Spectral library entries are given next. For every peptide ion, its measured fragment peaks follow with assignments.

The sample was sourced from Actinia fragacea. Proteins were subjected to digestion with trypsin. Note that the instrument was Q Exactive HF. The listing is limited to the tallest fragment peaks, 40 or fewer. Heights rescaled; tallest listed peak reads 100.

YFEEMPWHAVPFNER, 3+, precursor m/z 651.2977
(102.055 15) imm E
(110.071 10) imm H
(120.081 85) imm F
(129.102 12)
(136.075 100) imm Y
(159.091 8) imm W
(175.118 15) y(1)
(201.123 11)
(231.097 8) internal EE-CO
(259.092 17) internal EE
(272.174 8)
(274.118 11)
(283.143 48)
(293.112 8)
(311.138 11) b(2)
(341.144 16)
(430.243 11)
(467.223 8)
(485.247 11) y(8) 2+
(626.814 9) y(10) 2+
(630.284 10)
(635.284 13)
(638.303 8)
(662.323 32) y(5)
(684.818 10)
(758.344 10)
(761.391 12) y(6)
(773.375 11)
(774.377 12)
(801.487 10)
(821.875 7)
(832.428 20) y(7)
(835.387 8)
(887.382 8)
(969.486 13) y(8)
(1002.486 10)
(1043.614 7)
(1050.451 8)
(1083.500 8)
(1252.622 7) y(10)
Certainty: 0.99